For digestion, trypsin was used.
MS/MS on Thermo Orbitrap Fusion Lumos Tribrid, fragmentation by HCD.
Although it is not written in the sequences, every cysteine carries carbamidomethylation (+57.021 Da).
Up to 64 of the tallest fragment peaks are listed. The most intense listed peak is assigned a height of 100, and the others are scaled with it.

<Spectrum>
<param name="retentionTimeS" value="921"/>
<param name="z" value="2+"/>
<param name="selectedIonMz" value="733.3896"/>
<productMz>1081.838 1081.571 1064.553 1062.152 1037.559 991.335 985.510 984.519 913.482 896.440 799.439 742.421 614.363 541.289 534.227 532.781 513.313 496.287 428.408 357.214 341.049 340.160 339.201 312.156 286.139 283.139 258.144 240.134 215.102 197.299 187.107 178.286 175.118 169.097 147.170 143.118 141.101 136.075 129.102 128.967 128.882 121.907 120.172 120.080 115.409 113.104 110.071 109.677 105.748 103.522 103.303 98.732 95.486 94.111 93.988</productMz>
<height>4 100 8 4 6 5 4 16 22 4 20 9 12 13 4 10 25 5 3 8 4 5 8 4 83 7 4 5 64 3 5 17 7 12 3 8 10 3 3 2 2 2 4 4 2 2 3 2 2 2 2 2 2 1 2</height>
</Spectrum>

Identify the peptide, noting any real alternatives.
{"VDAVPANGQTPIQR": "confident"}

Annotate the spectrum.
141.101 internal PA-CO | 169.097 internal PA | 175.118 y1 | 187.107 a2 | 215.102 b2 | 258.144 a3 | 283.139 internal PAN | 286.139 b3 | 339.201 internal PIQ | 340.160 internal PANG | 496.287 y4-NH3 | 513.313 y4 | 532.781 y10-NH3++ | 541.289 y10++ | 614.363 y5 | 742.421 y6 | 799.439 y7 | 913.482 y8 | 984.519 y9 | 1064.553 y10-NH3 | 1081.571 y10

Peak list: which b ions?
b2 and b3.

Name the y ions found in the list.
y1, y4, y5, y6, y7, y8, y9 and y10.